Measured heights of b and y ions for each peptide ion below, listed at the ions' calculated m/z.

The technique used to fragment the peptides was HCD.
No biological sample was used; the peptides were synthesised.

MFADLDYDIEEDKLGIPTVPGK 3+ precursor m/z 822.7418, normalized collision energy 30
picco 147.113: 7 <y1>
picco 279.116: 37 <b2>
picco 301.187: 100 <y3>
picco 350.153: 14 <b3>
picco 465.180: 12 <b4>
picco 598.356: 38 <y6>
picco 768.461: 6 <y8>
picco 887.467: 9 <y16++>
picco 944.981: 12 <y17++>
picco 1001.523: 13 <y18++>
picco 1059.036: 12 <y19++>
picco 1094.555: 46 <y20++>
picco 1168.089: 8 <y21++>

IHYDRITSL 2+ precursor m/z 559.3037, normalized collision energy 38
picco 110.071: 50 <immonium H>
picco 132.102: 4 <y1>
picco 219.134: 6 <y2>
picco 251.150: 29 <b2>
picco 320.182: 1 <y3>
picco 343.174: 3 <b5++>
picco 414.214: 3 <b3>
picco 493.756: 3 <b8++>
picco 502.762: 34 <y8++>
picco 529.241: 1 <b4>
picco 589.367: 15 <y5>
picco 685.342: 3 <b5>
picco 704.394: 20 <y6>
picco 867.457: 100 <y7>
picco 1004.516: 9 <y8>

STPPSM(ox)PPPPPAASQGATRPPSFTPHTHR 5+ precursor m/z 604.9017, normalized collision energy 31
picco 175.119: 14 <y1>
picco 189.087: 31 <b2>
picco 275.646: 2 <y4++>
picco 324.172: 10 <y5++>
picco 374.696: 2 <y6++>
picco 413.226: 3 <y3>
picco 521.271: 4 <y14+++>
picco 540.273: 2 <y9++>
picco 550.284: 5 <y4>
picco 563.957: 3 <y15+++>
picco 588.799: 5 <y10++>
picco 592.968: 11 <y16+++>
picco 616.647: 5 <y17+++>
picco 617.260: 13 <b6>
picco 640.326: 8 <y18+++>
picco 647.337: 15 <y5>
picco 672.677: 98 <y19+++>
picco 705.028: 100 <y20+++>
picco 714.313: 6 <b7>
picco 717.373: 9 <y12++>
picco 737.379: 20 <y21+++>
picco 752.892: 10 <y13++>
picco 769.730: 6 <y22+++>
picco 781.403: 64 <y14++>
picco 811.365: 4 <b8>
picco 845.432: 20 <y15++>
picco 888.948: 28 <y16++>
picco 924.467: 27 <y17++>
picco 949.461: 3 <b28+++>
picco 959.985: 15 <y18++>
picco 1008.512: 22 <y19++>
picco 1057.038: 6 <y20++>

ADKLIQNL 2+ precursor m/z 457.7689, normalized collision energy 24
picco 132.102: 79 <y1>
picco 187.071: 34 <b2>
picco 246.145: 100 <y2>
picco 315.166: 12 <b3>
picco 335.200: 22 <b6++>
picco 374.203: 60 <y3>
picco 392.222: 46 <b7++>
picco 428.250: 48 <b4>
picco 487.287: 15 <y4>
picco 541.334: 97 <b5>
picco 600.372: 7 <y5>
picco 669.393: 95 <b6>
picco 728.466: 40 <y6>
picco 783.436: 79 <b7>
picco 843.493: 21 <y7>

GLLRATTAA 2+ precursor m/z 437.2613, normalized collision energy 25
picco 161.092: 43 <y2>
picco 171.113: 9 <b2>
picco 262.140: 5 <y3>
picco 352.208: 3 <y7++>
picco 357.219: 7 <b7++>
picco 363.187: 2 <y4>
picco 392.737: 7 <b8++>
picco 440.298: 8 <b4>
picco 511.335: 8 <b5>
picco 590.326: 11 <y6>
picco 612.383: 28 <b6>
picco 703.410: 35 <y7>
picco 713.430: 100 <b7>
picco 784.468: 79 <b8>

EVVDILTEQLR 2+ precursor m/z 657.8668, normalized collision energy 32
picco 175.119: 9 <y1>
picco 229.118: 54 <b2>
picco 288.203: 5 <y2>
picco 323.680: 1 <y5++>
picco 328.187: 13 <b3>
picco 380.222: 1 <y6++>
picco 416.262: 11 <y3>
picco 436.764: 1 <y7++>
picco 443.214: 20 <b4>
picco 494.277: 1 <y8++>
picco 543.811: 1 <y9++>
picco 545.304: 19 <y4>
picco 556.298: 7 <b5>
picco 646.352: 74 <y5>
picco 669.382: 1 <b6>
picco 759.436: 100 <y6>
picco 770.429: 1 <b7>
picco 872.520: 30 <y7>
picco 987.547: 63 <y8>
picco 1086.615: 46 <y9>
picco 1185.684: 1 <y10>

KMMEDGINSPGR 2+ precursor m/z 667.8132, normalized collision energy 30
picco 175.119: 16 <y1>
picco 260.143: 13 <b2>
picco 329.193: 24 <y3>
picco 391.183: 8 <b3>
picco 416.225: 18 <y4>
picco 530.268: 31 <y5>
picco 635.253: 19 <b5>
picco 700.374: 58 <y7>
picco 805.358: 15 <b7>
picco 815.401: 45 <y8>
picco 944.443: 34 <y9>
picco 1006.433: 5 <b9>
picco 1075.484: 100 <y10>
picco 1206.524: 78 <y11>

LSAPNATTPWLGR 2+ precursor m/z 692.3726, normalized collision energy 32
picco 175.119: 36 <y1>
picco 201.123: 26 <b2>
picco 232.140: 16 <y2>
picco 345.224: 10 <y3>
picco 369.213: 4 <b4>
picco 508.270: 3 <y9++>
picco 531.304: 4 <y4>
picco 554.293: 6 <b6>
picco 556.796: 100 <y10++>
picco 592.315: 19 <y11++>
picco 628.357: 80 <y5>
picco 729.404: 38 <y6>
picco 830.452: 55 <y7>
picco 853.441: 8 <b9>
picco 901.489: 36 <y8>
picco 1015.532: 28 <y9>
picco 1112.585: 40 <y10>
picco 1183.622: 6 <y11>
picco 1270.654: 7 <y12>

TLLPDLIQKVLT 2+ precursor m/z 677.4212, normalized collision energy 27
picco 120.066: 26 <y1>
picco 215.139: 100 <b2>
picco 328.223: 39 <b3>
picco 425.276: 34 <b4>
picco 513.813: 62 <y9++>
picco 570.355: 41 <y10++>
picco 1026.619: 64 <y9>
picco 1121.693: 29 <b10>

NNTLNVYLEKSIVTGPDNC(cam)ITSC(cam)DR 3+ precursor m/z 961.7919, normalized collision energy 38
picco 175.119: 93 <y1>
picco 229.093: 100 <b2>
picco 330.141: 28 <b3>
picco 537.209: 43 <y4>
picco 638.256: 56 <y5>
picco 751.340: 34 <y6>
picco 911.371: 28 <y7>
picco 1025.414: 57 <y8>
picco 1140.441: 14 <y9>
picco 1237.494: 27 <y10>
picco 1294.515: 45 <y11>
picco 1395.563: 27 <y12>
picco 1494.631: 14 <y13>
picco 1694.747: 16 <y15>

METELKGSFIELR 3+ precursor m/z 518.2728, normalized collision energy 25
picco 175.119: 3 <y1>
picco 261.090: 21 <b2>
picco 265.668: 1 <y4++>
picco 288.203: 6 <y2>
picco 339.203: 1 <y5++>
picco 362.138: 2 <b3>
picco 417.246: 8 <y3>
picco 475.277: 6 <y8++>
picco 491.181: 1 <b4>
picco 530.330: 6 <y4>
picco 531.819: 13 <y9++>
picco 596.340: 7 <y10++>
picco 646.864: 100 <y11++>
picco 677.398: 2 <y5>
picco 711.385: 49 <y12++>
picco 764.430: 2 <y6>
picco 821.452: 12 <y7>
picco 876.413: 1 <b8>
picco 949.547: 2 <y8>
picco 1023.482: 2 <b9>
picco 1062.631: 1 <y9>

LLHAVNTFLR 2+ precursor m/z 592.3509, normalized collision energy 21
picco 175.119: 3 <y1>
picco 227.175: 3 <b2>
picco 364.234: 18 <b3>
picco 435.271: 10 <y3>
picco 479.267: 100 <y8++>
picco 534.340: 6 <b5>
picco 535.809: 9 <y9++>
picco 536.319: 6 <y4>
picco 648.383: 1 <b6>
picco 650.362: 8 <y5>
picco 749.430: 15 <y6>
picco 820.468: 24 <y7>
picco 957.526: 7 <y8>
picco 1009.583: 2 <b9>

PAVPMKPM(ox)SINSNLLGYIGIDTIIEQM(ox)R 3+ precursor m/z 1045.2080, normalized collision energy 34
picco 169.097: 100 <b2>
picco 175.119: 21 <y1>
picco 268.166: 62 <b3>
picco 322.154: 6 <y2>
picco 365.218: 5 <b4>
picco 450.213: 10 <y3>
picco 496.259: 4 <b5>
picco 579.255: 13 <y4>
picco 624.354: 7 <b6>
picco 692.340: 21 <y5>
picco 692.342: 21 <b13++>
picco 748.884: 8 <b14++>
picco 805.424: 7 <y6>
picco 805.426: 7 <b15++>
picco 906.471: 9 <y7>
picco 915.468: 3 <b17++>
picco 1021.498: 16 <y8>
picco 1134.582: 5 <y9>
picco 1191.604: 31 <y10>
picco 1304.688: 11 <y11>
picco 1342.706: 5 <b25++>
picco 1524.773: 7 <y13>